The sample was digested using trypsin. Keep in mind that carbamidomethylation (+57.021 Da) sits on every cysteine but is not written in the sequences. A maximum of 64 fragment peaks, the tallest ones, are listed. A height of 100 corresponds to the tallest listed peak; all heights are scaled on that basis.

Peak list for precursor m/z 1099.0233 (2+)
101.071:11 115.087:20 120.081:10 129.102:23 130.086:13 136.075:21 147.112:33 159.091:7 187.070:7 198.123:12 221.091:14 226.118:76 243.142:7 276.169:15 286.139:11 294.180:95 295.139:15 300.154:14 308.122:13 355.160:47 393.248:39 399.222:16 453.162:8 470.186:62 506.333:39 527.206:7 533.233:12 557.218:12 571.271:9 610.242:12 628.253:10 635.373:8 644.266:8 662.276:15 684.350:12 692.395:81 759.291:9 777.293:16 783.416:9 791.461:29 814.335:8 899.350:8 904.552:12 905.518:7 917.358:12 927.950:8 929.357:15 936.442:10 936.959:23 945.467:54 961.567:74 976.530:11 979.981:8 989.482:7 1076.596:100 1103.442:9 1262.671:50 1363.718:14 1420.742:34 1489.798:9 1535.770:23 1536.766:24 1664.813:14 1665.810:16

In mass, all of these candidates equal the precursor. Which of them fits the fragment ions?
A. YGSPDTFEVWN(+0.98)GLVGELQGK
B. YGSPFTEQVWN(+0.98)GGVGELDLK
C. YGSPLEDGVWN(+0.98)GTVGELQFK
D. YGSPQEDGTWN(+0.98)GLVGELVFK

YGSPQEDGTWN(+0.98)GLVGELVFK, option D.

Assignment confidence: confident, 99%
Ions assigned: 101.071 imm Q; 120.081 imm F; 129.102 y1-H2O; 130.086 y1-NH3; 136.075 imm Y; 147.112 y1; 159.091 imm W; 187.070 internal GE; 198.123 internal PQ-CO; 221.091 b2; 226.118 internal PQ; 276.169 y2-H2O; 286.139 internal N(+0.98)GL; 294.180 y2; 300.154 internal GEL; 308.122 b3; 355.160 internal PQE; 393.248 y3; 399.222 internal LVGE; 470.186 internal PQED; 506.333 y4; 527.206 internal PQEDG; 533.233 b5; 628.253 internal PQEDGT; 635.373 y5; 644.266 b6-H2O; 662.276 b6; 692.395 y6; 759.291 b7-H2O; 791.461 y7; 904.552 y8; 917.358 b9-H2O; 936.959 y17-NH3^2+; 945.467 y17^2+; 961.567 y9; 979.981 y18-H2O^2+; 1076.596 y10; 1103.442 b10-H2O; 1262.671 y11; 1363.718 y12; 1420.742 y13; 1535.770 y14; 1536.766 y14 13C; 1664.813 y15; 1665.810 y15 13C